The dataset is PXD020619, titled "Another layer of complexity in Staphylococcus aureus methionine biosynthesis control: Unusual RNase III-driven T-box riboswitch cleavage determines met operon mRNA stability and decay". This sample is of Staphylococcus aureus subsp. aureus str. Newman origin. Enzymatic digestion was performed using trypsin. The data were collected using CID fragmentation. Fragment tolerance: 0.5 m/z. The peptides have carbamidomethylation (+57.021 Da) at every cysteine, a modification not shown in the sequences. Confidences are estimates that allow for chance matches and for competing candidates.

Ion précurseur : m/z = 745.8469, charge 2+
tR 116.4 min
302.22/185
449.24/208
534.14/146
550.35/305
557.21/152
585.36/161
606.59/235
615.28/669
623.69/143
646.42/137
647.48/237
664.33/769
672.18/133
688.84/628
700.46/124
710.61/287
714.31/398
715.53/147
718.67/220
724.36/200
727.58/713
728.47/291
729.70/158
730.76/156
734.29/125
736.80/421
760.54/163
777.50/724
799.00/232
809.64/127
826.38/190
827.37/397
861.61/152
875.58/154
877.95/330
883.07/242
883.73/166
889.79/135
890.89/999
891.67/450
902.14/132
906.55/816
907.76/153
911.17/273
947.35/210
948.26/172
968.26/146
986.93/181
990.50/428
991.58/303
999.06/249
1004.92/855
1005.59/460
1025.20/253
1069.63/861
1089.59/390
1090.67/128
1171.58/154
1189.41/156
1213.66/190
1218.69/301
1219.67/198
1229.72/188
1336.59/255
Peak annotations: y2 = 302.22; y3 = 449.24; y4 = 550.35; y5 = 664.33; y6 = 777.50; y7 = 906.55; y8 = 1069.63; y9 = 1229.72; y9^2+ = 615.28; y10^2+ = 688.84; b5 = 585.36; b6 = 714.31; b7 = 827.37; b10 = 1189.41; b11 = 1336.59; y5-18 = 646.42; b10-18 = 1171.58; a5 = 557.21; precursor-18^2+ = 736.80
Candidates, best first: {"GGFCYELNTFFK(+8)": "almost certain"}
Modifications: a heavy SILAC label on K12; Calculated monoisotopic mass: 1489.6791 Da; Share of listed intensity explained: 39%; Bond coverage: 10 of 11; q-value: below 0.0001; Source protein: N-acetyltransferase family protein (NWMN_2596, A0A0H3KAT2); Position in protein: 66-77; Organism: Staphylococcus aureus; Stretches of unproven order: none